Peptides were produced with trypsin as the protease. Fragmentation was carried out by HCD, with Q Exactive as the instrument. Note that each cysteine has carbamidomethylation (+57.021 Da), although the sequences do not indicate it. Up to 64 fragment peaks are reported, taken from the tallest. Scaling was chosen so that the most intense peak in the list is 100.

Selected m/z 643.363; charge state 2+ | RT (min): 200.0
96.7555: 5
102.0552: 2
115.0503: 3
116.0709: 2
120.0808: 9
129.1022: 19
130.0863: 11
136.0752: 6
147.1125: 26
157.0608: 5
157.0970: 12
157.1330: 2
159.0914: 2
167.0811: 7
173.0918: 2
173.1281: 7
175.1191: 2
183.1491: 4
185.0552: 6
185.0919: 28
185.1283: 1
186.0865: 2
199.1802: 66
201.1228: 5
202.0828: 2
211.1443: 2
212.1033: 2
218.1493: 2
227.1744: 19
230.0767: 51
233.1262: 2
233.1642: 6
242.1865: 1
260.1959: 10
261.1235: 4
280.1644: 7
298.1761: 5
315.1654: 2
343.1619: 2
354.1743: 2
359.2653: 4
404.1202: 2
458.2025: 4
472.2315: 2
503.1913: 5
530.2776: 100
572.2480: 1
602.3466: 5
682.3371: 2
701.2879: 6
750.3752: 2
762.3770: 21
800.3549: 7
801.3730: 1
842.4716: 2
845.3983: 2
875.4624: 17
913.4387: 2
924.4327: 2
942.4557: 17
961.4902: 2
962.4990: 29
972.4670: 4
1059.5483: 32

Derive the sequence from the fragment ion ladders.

For precursor m/z 643.363 and charge 2+: neutral mass 1284.711 Da.

y series, reading in from the C-terminus, initial value water plus a proton (19.018):
y1 147.1125: +128.0947 = K
y2 260.1959: +113.0834 = L/I
y3 359.2653: +99.0694 = V
y5 602.3466: +243.0813 = perhaps D + Q, or E + N, or G + W (order unknown)
y6 762.3770: +160.0304 = C(+57.02)
y7 875.4624: +113.0854 = L/I
y8 962.4990: +87.0366 = S
y9 1059.5483: +97.0493 = P
The gap from the last y ion to the whole peptide (MH+) is 226.17, which corresponds to maybe L/I + L/I

The steps fix <gap 226.17>PSLC<gap 243.0813>VLK, where a mass stands for residues that they leave open. Any L could be I.

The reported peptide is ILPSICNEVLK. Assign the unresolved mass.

226.17: IL, 226.168 by calculation
243.0813: NE, 243.086 by calculation
The whole peptide comes to 1284.711 Da, against 1284.711 measured.

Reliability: near certain
Fragment assignments: 102.0552: Imm-E; 129.1022: y1-H2O; 130.0863: y1-NH3; 147.1125: y1; 157.0970: int(PS-CO); 167.0811: int(PS-H2O); 173.1281: int(SI-CO); 183.1491: int(LP-CO); 185.0919: int(PS); 199.1802: a2; 201.1228: int(SI); 211.1443: int(LP); 227.1744: b2; 242.1865: y2-H2O; 260.1959: y2; 280.1644: int(LPS-H2O); 298.1761: int(LPS); 343.1619: int(NEV); 359.2653: y3; 404.1202: int(CNE); 458.2025: int(PSIC); 503.1913: int(CNEV); 530.2776: y9 2+; 572.2480: int(PSICN); 602.3466: y5; 701.2879: int(PSICNE); 762.3770: y6; 875.4624: y7; 962.4990: y8; 1059.5483: y9